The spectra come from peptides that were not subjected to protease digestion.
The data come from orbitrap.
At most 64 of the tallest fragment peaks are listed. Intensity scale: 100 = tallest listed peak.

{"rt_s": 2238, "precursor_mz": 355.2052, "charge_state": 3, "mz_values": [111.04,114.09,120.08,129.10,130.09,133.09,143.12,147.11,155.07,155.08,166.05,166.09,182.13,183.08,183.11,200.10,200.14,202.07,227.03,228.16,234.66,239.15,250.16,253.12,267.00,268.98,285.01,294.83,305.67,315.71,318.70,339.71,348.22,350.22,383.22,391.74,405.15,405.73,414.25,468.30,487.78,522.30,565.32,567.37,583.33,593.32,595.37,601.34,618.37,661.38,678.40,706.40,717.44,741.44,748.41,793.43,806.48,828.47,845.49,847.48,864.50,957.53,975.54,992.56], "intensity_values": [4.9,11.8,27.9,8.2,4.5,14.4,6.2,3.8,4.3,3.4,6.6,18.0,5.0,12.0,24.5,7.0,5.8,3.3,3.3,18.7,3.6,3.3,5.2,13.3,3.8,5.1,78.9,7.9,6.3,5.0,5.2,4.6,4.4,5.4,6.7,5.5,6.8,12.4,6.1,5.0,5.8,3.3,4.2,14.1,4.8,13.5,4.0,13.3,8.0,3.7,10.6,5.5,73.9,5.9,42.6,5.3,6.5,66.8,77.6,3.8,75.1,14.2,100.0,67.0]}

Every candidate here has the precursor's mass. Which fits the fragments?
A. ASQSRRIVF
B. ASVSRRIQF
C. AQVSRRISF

Best fit: C
Matched b and y fragment ions: 2 for A, 2 for B and 9 for C.

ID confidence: almost certain, 99%
Fragment matches: {"y1": 166.09, "y2": 253.12, "y4": 522.30, "y5": 678.40, "y5^2+": 339.71, "y6^2+": 383.22, "y7": 864.50, "y8": 992.56, "b2": 200.10, "y5-NH3": 661.38, "y6-NH3": 748.41, "y7-NH3": 847.48, "y8-NH3": 975.54, "y8-H2O^2+": 487.78, "b2-NH3": 183.08, "imm F": 120.08}